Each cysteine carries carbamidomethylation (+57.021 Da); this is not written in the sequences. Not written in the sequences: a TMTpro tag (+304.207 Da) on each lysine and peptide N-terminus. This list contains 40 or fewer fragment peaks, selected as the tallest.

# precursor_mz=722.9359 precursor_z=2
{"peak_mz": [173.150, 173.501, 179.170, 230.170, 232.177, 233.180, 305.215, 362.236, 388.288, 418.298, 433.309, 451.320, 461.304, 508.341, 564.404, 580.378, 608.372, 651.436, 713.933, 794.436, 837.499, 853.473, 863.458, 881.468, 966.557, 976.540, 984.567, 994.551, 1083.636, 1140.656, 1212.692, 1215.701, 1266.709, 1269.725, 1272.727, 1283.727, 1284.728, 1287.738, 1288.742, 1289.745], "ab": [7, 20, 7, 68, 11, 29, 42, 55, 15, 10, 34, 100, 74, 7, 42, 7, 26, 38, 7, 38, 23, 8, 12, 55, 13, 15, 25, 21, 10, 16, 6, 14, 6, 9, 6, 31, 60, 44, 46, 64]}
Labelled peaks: 451.32 is y1+ | 461.30 is b2+ | 362.24 is b1+ | 881.47 is b6+ | 564.40 is y2+ | 305.22 is whole tag | 651.44 is y3+ | 794.44 is b5+ | 433.31 is a2+ | 608.37 is b3+ | 984.57 is y6+ | 837.50 is y5+ | 994.55 is b7+ | 976.54 is b7-H2O+ | 966.56 is y6-H2O+ | 863.46 is b6-H2O+ | 1083.64 is y7+ | 853.47 is a6+ | 713.93 is precursor-H2O++ | 580.38 is a3+
Peptide: GVFDASLK
Match confidence: confident, 99%
Modified residues: only the fixed ones; Formula: C54[13C]14H111N11[15N]4O18; Theoretical neutral mass: 1443.8583 Da; Precursor mass error: -0.7 ppm; Intensity explained: 57%; Bonds covered: 6 of 7; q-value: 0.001

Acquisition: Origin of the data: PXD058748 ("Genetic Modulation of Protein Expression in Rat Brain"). This one is from Rattus norvegicus. Sample details: material: whole brain. enzyme=trypsin. How were the spectra acquired? On Orbitrap Fusion, using HCD.